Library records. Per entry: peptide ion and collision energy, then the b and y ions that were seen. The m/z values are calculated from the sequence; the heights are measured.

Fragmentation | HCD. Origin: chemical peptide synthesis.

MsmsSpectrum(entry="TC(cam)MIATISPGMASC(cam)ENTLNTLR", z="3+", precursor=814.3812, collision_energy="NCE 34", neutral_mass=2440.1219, peaks=[(175.1190, 0.909, "y1"), (262.0856, 0.918, "b2"), (288.2030, 0.228, "y2"), (389.2507, 0.191, "y3"), (393.1261, 0.585, "b3"), (503.2936, 0.517, "y4"), (506.2101, 0.260, "b4"), (577.2473, 0.180, "b5"), (616.3777, 0.372, "y5"), (678.2949, 0.094, "b6"), (717.4254, 0.329, "y6"), (782.3663, 0.429, "y14^2"), (791.3790, 0.129, "b7"), (831.4683, 0.518, "y7"), (960.5109, 0.525, "y8"), (1032.4852, 0.089, "b10"), (1120.5415, 0.565, "y9"), (1207.5736, 1.000, "y10"), (1278.6107, 0.653, "y11"), (1466.6726, 0.182, "y13"), (1563.7253, 0.169, "y14")])

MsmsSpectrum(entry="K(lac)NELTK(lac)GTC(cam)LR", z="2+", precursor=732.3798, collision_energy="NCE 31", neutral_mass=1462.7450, peaks=[(175.1190, 0.913, "y1"), (288.2030, 0.079, "y2"), (315.1663, 1.000, "b2"), (429.7320, 0.038, "b6^2"), (444.2089, 0.691, "b3"), (510.7790, 0.010, "y8^2"), (557.2930, 0.029, "b4"), (588.7819, 0.051, "b9^2"), (606.3028, 0.358, "y5"), (632.3217, 0.071, "y10^2"), (658.3406, 0.074, "b5"), (1020.5507, 0.007, "y8"), (1263.6361, 0.120, "y10")])

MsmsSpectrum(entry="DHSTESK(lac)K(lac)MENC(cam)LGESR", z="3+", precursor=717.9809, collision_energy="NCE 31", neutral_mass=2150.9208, peaks=[(127.0502, 0.035, "b2^2"), (175.1190, 0.910, "y1"), (253.0931, 0.369, "b2"), (262.1510, 0.958, "y2"), (329.1274, 0.077, "b6^2"), (340.1252, 0.083, "b3"), (391.1936, 0.057, "y3"), (441.1729, 0.190, "b4"), (448.2150, 0.881, "y4"), (529.2435, 0.105, "b8^2"), (561.2991, 0.555, "y5"), (570.2155, 0.306, "b5"), (657.2474, 0.069, "b6"), (721.3298, 0.145, "y6"), (748.3476, 0.021, "y11^2"), (857.3635, 0.413, "b7"), (906.9088, 1.000, "y14^2"), (964.4153, 0.049, "y8"), (1018.9542, 0.075, "y16^2"), (1057.4796, 0.300, "b8"), (1431.6056, 0.061, "b11")])

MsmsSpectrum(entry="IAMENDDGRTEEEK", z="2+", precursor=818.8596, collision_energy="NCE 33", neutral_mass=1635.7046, peaks=[(147.1128, 0.418, "y1"), (185.1284, 0.898, "b2"), (276.1554, 0.491, "y2"), (316.1689, 0.219, "b3"), (405.1980, 0.151, "y3"), (424.7090, 0.033, "y7^2"), (445.2115, 0.099, "b4"), (482.2225, 0.045, "y8^2"), (534.2406, 0.048, "y4"), (596.7574, 0.133, "y10^2"), (635.2883, 0.097, "y5"), (661.2787, 0.278, "y11^2"), (726.7990, 1.000, "y12^2"), (762.3176, 0.731, "y13^2"), (789.3083, 0.072, "b7"), (791.3893, 0.036, "y6"), (848.4108, 0.674, "y7"), (963.4378, 0.522, "y8"), (1002.4309, 0.069, "b9"), (1078.4647, 0.345, "y9"), (1103.4786, 0.041, "b10"), (1192.5077, 0.861, "y10"), (1232.5212, 0.118, "b11"), (1321.5503, 0.674, "y11"), (1361.5638, 0.284, "b12"), (1452.5907, 0.490, "y12"), (1490.6063, 0.225, "b13"), (1523.6278, 0.192, "y13")])

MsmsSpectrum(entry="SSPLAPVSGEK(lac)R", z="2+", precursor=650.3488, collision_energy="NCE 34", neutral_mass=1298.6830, peaks=[(175.1190, 0.102, "y1"), (272.1241, 0.043, "b3"), (375.2350, 0.042, "y2"), (385.2082, 0.055, "b4"), (422.7298, 0.060, "y7^2"), (456.2453, 0.038, "b5"), (458.2484, 0.021, "y8^2"), (561.2991, 0.019, "y4"), (563.3168, 0.024, "y10^2"), (648.3311, 0.090, "y5"), (747.3995, 0.045, "y6"), (844.4523, 1.000, "y7"), (915.4894, 0.234, "y8"), (1028.5735, 0.056, "y9"), (1125.6262, 0.042, "y10")])

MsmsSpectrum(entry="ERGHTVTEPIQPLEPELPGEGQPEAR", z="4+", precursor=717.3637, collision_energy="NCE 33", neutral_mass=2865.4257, peaks=[(175.1190, 0.173, "y1"), (246.1561, 0.135, "y2"), (391.2012, 0.022, "b7^2"), (449.2335, 0.033, "b12^3"), (455.7225, 0.038, "b8^2"), (470.7278, 0.393, "y9^2"), (472.2514, 0.180, "y4"), (480.2314, 0.026, "b4"), (504.2489, 0.141, "b9^2"), (527.2698, 0.042, "y10^2"), (560.7909, 0.129, "b10^2"), (624.8202, 0.256, "b11^2"), (657.3315, 0.179, "y6"), (673.3466, 0.063, "b12^2"), (680.3475, 0.067, "b6"), (729.8886, 0.049, "b13^2"), (781.3951, 0.044, "b7"), (786.3741, 0.077, "y7"), (794.4099, 0.157, "b14^2"), (843.3955, 0.252, "y8"), (907.4576, 0.036, "b16^2"), (910.4377, 0.214, "b8"), (940.4483, 1.000, "y9"), (1053.5323, 0.056, "y10"), (1120.5746, 0.167, "b10"), (1248.6332, 0.359, "b11"), (1279.6277, 0.153, "y12"), (1587.8125, 0.087, "b14")])

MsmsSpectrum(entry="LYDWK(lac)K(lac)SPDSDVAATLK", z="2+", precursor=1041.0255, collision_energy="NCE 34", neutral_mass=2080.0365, peaks=[(147.1128, 0.247, "y1"), (260.1969, 0.336, "y2"), (277.1547, 0.654, "b2"), (361.2445, 0.116, "y3"), (392.1816, 0.851, "b3"), (432.2816, 0.207, "y4"), (503.3188, 0.309, "y5"), (578.2609, 0.144, "b4"), (778.3770, 0.157, "b5"), (1016.5259, 0.983, "y10"), (1103.5579, 1.000, "y11"), (1303.6740, 0.601, "y12"), (1503.7900, 0.187, "y13")])

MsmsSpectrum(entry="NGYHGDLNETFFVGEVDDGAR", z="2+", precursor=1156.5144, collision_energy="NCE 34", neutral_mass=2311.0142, peaks=[(172.0717, 0.118, "b2"), (175.1190, 0.331, "y1"), (303.1775, 1.000, "y3"), (335.1350, 0.156, "b3"), (418.2045, 0.479, "y4"), (472.1939, 0.243, "b4"), (529.2154, 0.110, "b5"), (533.2314, 0.129, "y5"), (632.2998, 0.222, "y6"), (644.2423, 0.272, "b6"), (757.3264, 0.179, "b7"), (818.3639, 0.486, "y8"), (871.3693, 0.071, "b8"), (917.4323, 0.239, "y9"), (989.4505, 0.265, "y18^2"), (1064.5007, 0.442, "y10"), (1101.4596, 0.057, "b10"), (1211.5691, 0.222, "y11"), (1248.5280, 0.060, "b11"), (1312.6168, 0.352, "y12"), (1395.5964, 0.127, "b12"), (1441.6594, 0.173, "y13"), (1494.6648, 0.062, "b13"), (1555.7023, 0.326, "y14"), (1668.7864, 0.197, "y15"), (1783.8134, 0.101, "y16"), (1840.8348, 0.361, "y17")])

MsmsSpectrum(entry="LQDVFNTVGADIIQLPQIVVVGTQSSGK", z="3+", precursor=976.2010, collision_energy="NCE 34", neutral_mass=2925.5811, peaks=[(147.1128, 0.025, "y1"), (204.1343, 0.056, "y2"), (242.1499, 0.271, "b2"), (291.1663, 0.078, "y3"), (357.1768, 0.259, "b3"), (378.1983, 0.155, "y4"), (456.2453, 0.123, "b4"), (506.2569, 0.071, "y5"), (603.3137, 0.058, "b5"), (607.3046, 0.131, "y6"), (650.3670, 0.092, "y13^2"), (664.3260, 0.577, "y7"), (717.3566, 0.032, "b6"), (763.3945, 0.503, "y8"), (818.4043, 0.102, "b7"), (862.4629, 0.425, "y9"), (917.4727, 0.120, "b8"), (961.5313, 0.397, "y10"), (1045.5312, 0.040, "b10"), (1074.6154, 0.234, "y11"), (1160.5582, 0.237, "b11"), (1202.6740, 0.078, "y12"), (1273.6423, 0.123, "b12"), (1299.7267, 1.000, "y13"), (1386.7263, 0.050, "b13"), (1412.8108, 0.092, "y14"), (1540.8694, 0.050, "y15")])